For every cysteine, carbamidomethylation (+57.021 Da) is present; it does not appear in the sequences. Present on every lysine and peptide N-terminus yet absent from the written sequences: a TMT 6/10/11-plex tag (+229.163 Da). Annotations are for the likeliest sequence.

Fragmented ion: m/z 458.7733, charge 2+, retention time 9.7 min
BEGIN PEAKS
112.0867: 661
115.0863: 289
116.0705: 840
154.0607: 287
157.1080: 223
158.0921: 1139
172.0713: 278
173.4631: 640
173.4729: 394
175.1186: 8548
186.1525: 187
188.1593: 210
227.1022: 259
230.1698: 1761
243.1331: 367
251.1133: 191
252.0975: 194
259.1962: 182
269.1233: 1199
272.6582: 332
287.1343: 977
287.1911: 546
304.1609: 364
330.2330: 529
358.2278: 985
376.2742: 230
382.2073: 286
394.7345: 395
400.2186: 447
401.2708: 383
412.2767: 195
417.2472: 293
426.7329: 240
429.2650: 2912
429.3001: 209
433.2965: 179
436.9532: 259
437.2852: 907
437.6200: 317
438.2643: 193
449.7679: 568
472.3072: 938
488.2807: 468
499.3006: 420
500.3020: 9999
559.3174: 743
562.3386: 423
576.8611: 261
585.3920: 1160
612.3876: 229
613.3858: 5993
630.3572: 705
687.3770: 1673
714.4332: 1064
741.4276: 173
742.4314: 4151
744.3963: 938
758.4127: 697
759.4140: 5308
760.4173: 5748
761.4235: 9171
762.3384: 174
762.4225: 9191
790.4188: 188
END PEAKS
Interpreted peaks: 175.1186 y1 +R, 304.1609 y2 +E, 417.2472 y3 +L, 488.2807 y4 +A, 559.3174 y5 +A, 630.3572 y6 +A, 287.1911 b1 +G, 358.2278 b2 +A, 429.2650 b3 +A, 500.3020 b4 +A, 613.3858 b5 +L, 742.4314 b6 +E, 157.1080 y1-H2O, 158.0921 y1-NH3, 287.1343 y2-NH3, 400.2186 y3-NH3, 259.1962 a1, 330.2330 a2, 401.2708 a3, 472.3072 a4, 585.3920 a5, 714.4332 a6, 449.7679 precursor-H2O^2, 243.1331 int LE, 112.0867 immonium R-NH3, 230.1698 cleaved tag
ID: GAAALER [very high]
Formula: C36[13C]4H70N11[15N]O12 | Calculated mass: 915.5341 Da | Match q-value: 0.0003 | Observed mass: 915.532 Da | Residues the ladder does not order: none

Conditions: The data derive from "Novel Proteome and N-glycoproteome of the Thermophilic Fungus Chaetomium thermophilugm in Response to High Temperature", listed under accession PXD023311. Species: Thermochaetoides thermophila. Experimental condition: strain: CGMCC 3.17990; material: mycelium; medium: CCM medium; time: 3 days growth; temperature: 30, 50 and 55 °C mixed in one TMT set; fraction: 13. Proteins were subjected to digestion with trypsin. MS2 spectra: HCD, acquired on Q Exactive Plus.